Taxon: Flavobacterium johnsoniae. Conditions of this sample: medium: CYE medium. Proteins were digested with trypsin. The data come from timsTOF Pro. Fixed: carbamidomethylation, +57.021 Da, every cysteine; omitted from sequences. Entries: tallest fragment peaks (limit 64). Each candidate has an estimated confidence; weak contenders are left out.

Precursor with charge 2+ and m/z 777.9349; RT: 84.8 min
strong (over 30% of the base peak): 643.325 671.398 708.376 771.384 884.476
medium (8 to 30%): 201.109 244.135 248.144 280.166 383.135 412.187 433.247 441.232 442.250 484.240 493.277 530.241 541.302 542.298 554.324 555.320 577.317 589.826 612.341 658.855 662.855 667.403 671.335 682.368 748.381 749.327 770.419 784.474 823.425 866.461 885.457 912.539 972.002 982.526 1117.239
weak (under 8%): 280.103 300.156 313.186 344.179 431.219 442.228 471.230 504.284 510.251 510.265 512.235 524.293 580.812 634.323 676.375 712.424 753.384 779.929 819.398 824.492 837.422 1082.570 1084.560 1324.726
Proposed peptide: TELN[+0.9840]AIQIPTLELV
Conf.: 95%
Molecular formula: C70H119N15O24; Theoretical neutral mass: 1553.8552 Da; Bonds covered: 6 of 13; Protein: Uncharacterized protein (SAMN05444388_11124, A0A1M5T826); Protein positions: 589-602; Residues whose order the peaks leave open: T1-L3, N4-A5, P9-T10, L11-V14
Assigned peaks:
671.40: y6
784.47: y7
912.54: y8
344.18: b3
530.24: b5
643.33: b6
771.38: b7
884.48: b8
1082.57: b10
512.24: b5-H2O
753.38: b7-H2O
866.46: b8-H2O
300.16: internal LN[+0.9840]A
313.19: internal AIQ
441.23: internal PTLE